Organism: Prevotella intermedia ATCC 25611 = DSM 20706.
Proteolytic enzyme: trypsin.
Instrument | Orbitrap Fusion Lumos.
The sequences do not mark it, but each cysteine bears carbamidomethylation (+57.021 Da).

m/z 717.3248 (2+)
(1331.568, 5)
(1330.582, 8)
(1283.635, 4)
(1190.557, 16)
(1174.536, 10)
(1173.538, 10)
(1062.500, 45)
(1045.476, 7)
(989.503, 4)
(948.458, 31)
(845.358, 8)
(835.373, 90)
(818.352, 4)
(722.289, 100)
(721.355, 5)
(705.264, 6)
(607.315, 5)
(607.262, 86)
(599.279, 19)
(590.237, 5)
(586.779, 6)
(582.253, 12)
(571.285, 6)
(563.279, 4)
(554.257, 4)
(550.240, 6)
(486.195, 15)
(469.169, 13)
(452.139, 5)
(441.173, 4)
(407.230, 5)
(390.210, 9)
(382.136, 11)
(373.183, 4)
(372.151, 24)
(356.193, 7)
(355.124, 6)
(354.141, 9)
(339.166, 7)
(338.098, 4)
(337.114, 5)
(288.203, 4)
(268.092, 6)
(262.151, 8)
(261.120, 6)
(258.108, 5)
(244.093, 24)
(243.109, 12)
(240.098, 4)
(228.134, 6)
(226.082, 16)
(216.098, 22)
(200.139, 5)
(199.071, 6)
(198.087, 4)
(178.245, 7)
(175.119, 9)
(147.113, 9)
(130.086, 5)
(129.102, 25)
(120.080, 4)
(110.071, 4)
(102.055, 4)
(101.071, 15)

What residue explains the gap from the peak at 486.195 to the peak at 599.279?
Peak-to-peak difference 113.084; matches leucine or isoleucine (L/I), residue mass 113.084.

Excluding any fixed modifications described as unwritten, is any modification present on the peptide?
No modifications to list.

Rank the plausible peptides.
NEQNLIDGCQSR [very high]

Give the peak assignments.
175.12 [y1]; 262.15 [y2]; 390.21 [y3]; 550.24 [y4]; 607.26 [y5]; 722.29 [y6]; 835.37 [y7]; 948.46 [y8]; 1062.50 [y9]; 1190.56 [y10]; 244.09 [b2]; 372.15 [b3]; 486.20 [b4]; 599.28 [b5]; 373.18 [y3-NH3]; 590.24 [y5-NH3]; 705.26 [y6-NH3]; 818.35 [y7-NH3]; 1045.48 [y9-NH3]; 1173.54 [y10-NH3]; 586.78 [y10-H2O++]; 226.08 [b2-H2O]; 354.14 [b3-H2O]; 355.12 [b3-NH3]; 469.17 [b4-NH3]; 582.25 [b5-NH3]; 216.10 [a2]; 571.29 [a5]; 200.14 [NL-CO internal]; 228.13 [NL internal]; 240.10 [EQ-H2O internal]; 243.11 [QN internal]; 258.11 [EQ internal]; 356.19 [QNL internal]; 101.07 [imm. Q]; 102.06 [imm. E]; 1174.54 [y10-NH3 isotope]

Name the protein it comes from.
Fe-S metabolism protein SufE (CTI18_03135, A0A2G8IA37), residues 43 to 54; it is shared, with other genes numbering 7.

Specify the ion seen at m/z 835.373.
The peak at m/z 835.373 is the ion y7, which here means the last 7 residues (IDGCQSR), charge 1+.

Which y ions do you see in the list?
y1, y2, y3, y4, y5, y6, y7, y8, y9 and y10.

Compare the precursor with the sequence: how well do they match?
The m/z should be 717.3255 in theory, so the error is -1.0 ppm.